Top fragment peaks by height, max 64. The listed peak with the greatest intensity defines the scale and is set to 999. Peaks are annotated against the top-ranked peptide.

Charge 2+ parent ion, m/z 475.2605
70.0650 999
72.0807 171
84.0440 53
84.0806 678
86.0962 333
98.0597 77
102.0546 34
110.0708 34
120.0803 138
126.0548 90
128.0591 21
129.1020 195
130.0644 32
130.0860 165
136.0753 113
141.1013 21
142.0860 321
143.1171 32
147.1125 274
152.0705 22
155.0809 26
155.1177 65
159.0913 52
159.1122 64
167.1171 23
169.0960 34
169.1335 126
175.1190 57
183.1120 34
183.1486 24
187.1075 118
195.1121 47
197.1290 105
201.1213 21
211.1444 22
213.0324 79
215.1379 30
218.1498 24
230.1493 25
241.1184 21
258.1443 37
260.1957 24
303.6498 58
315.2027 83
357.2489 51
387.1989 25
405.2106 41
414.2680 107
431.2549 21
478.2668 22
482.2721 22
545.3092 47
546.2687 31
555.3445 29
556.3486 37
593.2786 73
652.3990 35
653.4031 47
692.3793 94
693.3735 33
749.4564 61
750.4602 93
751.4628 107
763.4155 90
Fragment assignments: y1 +K at 147.1125, y2 +L at 260.1957, y3 +P at 357.2489, y4 +G at 414.2680, y5 +M at 545.3092, y6 +F at 692.3793, y7 +A at 763.4155, b2 +K[Carboxymethyl]A at 258.1443, b3 +F at 405.2106, b5 +MG at 593.2786, y1-18 at 129.1020, y1-17 at 130.0860, b2-17 at 241.1184, b3-18 at 387.1989, a1 at 159.1122, a2 at 230.1493, internal GP at 155.0809, internal PL-28 at 183.1486, internal PL at 211.1444, imm. P at 70.0650, imm. K-17 at 84.0806, imm. L/I at 86.0962, imm. F at 120.0803
Interpretation: K[Carboxymethyl]AFMGPLK 0.75

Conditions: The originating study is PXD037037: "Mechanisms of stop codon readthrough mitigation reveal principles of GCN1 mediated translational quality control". The study covers Caenorhabditis elegans and Homo sapiens. Proteolytic enzyme: trypsin. Measured on Q Exactive HF (HCD).